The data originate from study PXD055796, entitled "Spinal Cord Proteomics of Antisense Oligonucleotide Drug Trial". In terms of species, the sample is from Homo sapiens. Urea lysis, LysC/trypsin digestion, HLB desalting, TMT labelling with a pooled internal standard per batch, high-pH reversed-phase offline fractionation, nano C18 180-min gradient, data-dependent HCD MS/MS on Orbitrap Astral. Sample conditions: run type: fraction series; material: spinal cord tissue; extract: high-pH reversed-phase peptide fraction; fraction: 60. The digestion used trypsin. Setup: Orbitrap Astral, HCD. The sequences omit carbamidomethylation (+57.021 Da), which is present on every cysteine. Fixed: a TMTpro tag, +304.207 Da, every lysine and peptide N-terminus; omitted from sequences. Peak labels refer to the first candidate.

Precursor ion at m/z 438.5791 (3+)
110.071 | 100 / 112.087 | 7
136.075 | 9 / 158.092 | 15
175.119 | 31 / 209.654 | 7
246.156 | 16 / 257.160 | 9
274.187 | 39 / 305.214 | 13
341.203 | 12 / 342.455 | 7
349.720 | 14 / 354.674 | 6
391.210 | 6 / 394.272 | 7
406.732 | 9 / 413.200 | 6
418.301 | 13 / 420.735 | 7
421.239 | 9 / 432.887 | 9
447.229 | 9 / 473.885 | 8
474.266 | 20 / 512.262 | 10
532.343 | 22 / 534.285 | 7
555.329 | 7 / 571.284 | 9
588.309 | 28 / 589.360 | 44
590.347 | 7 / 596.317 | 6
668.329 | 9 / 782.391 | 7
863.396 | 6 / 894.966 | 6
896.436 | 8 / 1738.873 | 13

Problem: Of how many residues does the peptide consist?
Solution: Its length is 9 residues.

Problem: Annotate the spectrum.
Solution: 175.119 (y1 +R), 274.187 (y2 +V), 474.266 (y4 +AE), 588.309 (y5 +N), 782.391 (y7 +GH), 896.436 (y8 +N), 418.301 (b1 +I), 532.343 (b2 +N), 589.360 (b3 +G), 420.735 (b5(2+) +HN), 158.092 (y1-NH3), 257.160 (y2-NH3), 571.284 (y5-NH3), 354.674 (y6-NH3(2+)), 512.262 (b7-NH3(2+)), 110.071 (H immonium), 112.087 (R-NH3 immonium), 305.214 (intact tag)

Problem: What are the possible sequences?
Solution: INGHNAEVR 99%